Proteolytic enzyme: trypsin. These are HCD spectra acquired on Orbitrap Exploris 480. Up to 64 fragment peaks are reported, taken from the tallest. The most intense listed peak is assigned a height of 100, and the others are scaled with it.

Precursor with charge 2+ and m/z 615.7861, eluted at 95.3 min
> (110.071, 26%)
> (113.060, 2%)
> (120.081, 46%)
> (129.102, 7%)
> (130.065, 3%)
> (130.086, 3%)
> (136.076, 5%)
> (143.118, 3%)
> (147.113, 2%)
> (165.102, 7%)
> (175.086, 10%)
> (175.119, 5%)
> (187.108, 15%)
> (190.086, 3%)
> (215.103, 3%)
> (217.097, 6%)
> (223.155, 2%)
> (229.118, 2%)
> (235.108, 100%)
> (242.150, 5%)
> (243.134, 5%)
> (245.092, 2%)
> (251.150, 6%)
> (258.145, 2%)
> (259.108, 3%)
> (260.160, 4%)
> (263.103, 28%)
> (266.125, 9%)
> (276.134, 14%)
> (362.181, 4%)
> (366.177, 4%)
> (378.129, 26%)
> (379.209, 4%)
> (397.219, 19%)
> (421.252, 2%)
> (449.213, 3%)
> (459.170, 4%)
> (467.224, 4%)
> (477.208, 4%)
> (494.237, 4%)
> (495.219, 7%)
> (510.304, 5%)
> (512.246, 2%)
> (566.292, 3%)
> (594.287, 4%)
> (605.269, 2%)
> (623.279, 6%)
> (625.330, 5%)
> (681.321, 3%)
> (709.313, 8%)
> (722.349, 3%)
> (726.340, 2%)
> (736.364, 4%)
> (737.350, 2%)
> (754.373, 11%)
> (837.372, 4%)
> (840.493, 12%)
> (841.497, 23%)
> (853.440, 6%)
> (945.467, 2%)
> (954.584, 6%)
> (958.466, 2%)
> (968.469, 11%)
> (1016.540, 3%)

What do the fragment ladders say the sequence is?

Precursor m/z 615.7861, charge 2+, neutral mass 1229.558 Da.

The y series is read from the C-terminus and starts from water plus a proton (19.018):
y2 260.160: +241.142 = tentatively L/I + Q, order unknown
y3 397.219: +137.059 = H
y4 510.304: +113.085 = L/I
y5 625.330: +115.026 = D
y6 754.373: +129.043 = E
y7 853.440: +99.067 = V
y8 968.469: +115.029 = D
Taking the last y ion from MH+ leaves 262.10 = tentatively D + F, or M + M, order unknown

b series read N-terminus first; origin at a proton (1.007):
b2 263.103: +262.096 = tentatively D + F, or M + M, order unknown
b3 378.129: +115.026 = D

Sequence with mass gaps: {262.096}DVEDLH{241.142}. Leu and Ile weigh the same, so both are written L.

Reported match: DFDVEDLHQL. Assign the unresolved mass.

DF weighs 262.095, for the gap of 262.096.
QL weighs 241.143, for the gap of 241.142.
The peptide's calculated mass is 1229.556 Da.

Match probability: 99%
Peaks accounted for:
| m/z | ion |
|---|---|
| 235.108 | a2 |
| 120.081 | Imm-F |
| 263.103 | b2 |
| 378.129 | b3 |
| 110.071 | Imm-H |
| 397.219 | y3 |
| 187.108 | int DV-CO |
| 754.373 | y6 |
| 968.469 | y8 |
| 266.125 | int HQ |
| 495.219 | int EDLH |
| 853.440 | y7 |
| 251.150 | int LH |
| 510.304 | y4 |
| 243.134 | y2-NH3 |
| 242.150 | y2-H2O |
| 625.330 | y5 |
| 477.208 | b8-H2O^2+ |
| 379.209 | y3-H2O |
| 366.177 | int DLH |
| 459.170 | int DVED |
| 494.237 | int DLHQ |
| 260.160 | y2 |
| 736.364 | y6-H2O |
| 215.103 | int DV |
| 223.155 | int LH-CO |
| 245.092 | b2-H2O |
| 737.350 | y6-NH3 |
| 229.118 | int VE |